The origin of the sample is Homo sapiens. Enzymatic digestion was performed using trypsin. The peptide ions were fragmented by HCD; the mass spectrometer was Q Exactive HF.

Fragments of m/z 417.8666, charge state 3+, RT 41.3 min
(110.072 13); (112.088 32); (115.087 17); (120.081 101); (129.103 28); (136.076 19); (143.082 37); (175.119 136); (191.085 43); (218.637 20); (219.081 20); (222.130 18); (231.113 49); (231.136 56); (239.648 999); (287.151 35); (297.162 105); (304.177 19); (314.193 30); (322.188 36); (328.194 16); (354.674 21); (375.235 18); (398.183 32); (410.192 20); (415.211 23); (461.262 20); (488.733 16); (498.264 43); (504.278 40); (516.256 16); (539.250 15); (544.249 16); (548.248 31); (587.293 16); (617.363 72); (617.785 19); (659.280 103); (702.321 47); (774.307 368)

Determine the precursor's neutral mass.
Neutral mass: 1250.578 Da; formula: (m/z − 1.00728) × 3.

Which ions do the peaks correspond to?
immonium R-NH3 = 112.088; immonium F = 120.081; y1+ = 175.119; a2+ = 231.113; y3-NH3++ = 231.136; y3++ = 239.648; y4++ = 297.162; int. FR = 304.177; y2-NH3+ = 314.193; y5++ = 354.674; b3-NH3+ = 398.183; y6-H2O++ = 410.192; b3+ = 415.211; y3-NH3+ = 461.262; y7-NH3++ = 488.733; a4+ = 516.256; b4+ = 544.249; int. FRED = 548.248; b5+ = 659.280; b6+ = 774.307

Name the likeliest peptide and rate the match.
[-17.0265]-QFREDDFRR
Confidence: 99%

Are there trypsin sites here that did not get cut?
Missed cleavages: 2; C-terminal to R3 and R8.

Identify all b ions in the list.
b3, b4, b5 and b6.